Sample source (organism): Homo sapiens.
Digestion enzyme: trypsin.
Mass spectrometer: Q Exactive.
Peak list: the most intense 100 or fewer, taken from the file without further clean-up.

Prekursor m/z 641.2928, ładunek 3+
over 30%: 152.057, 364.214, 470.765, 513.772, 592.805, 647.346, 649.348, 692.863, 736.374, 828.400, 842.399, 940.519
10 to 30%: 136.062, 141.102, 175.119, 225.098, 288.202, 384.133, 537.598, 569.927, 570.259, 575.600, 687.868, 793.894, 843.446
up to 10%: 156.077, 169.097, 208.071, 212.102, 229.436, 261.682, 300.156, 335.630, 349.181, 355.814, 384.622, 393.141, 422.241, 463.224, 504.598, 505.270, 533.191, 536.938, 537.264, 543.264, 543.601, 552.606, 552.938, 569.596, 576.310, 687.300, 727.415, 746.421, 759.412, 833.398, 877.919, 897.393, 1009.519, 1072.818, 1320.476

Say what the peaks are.
175.119 y1+
288.202 y2+
727.415 y6+
364.214 y6++
513.772 y9++
592.805 y11++
649.348 y12++
692.863 y13++
736.374 y14++
793.894 y15++
169.097 b2+
828.400 y16-H3PO4++
141.102 a2+

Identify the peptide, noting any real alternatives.
APS(+79.97)DSSLGTPSDGRPELR (prob. 0.99)

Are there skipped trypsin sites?
None were missed.

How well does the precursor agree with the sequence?
Theoretical m/z = 641.2932, thus error = -0.7 ppm.

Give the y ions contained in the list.
y1, y2, y6, y9, y11, y12, y13, y14 and y15.

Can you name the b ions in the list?
b2.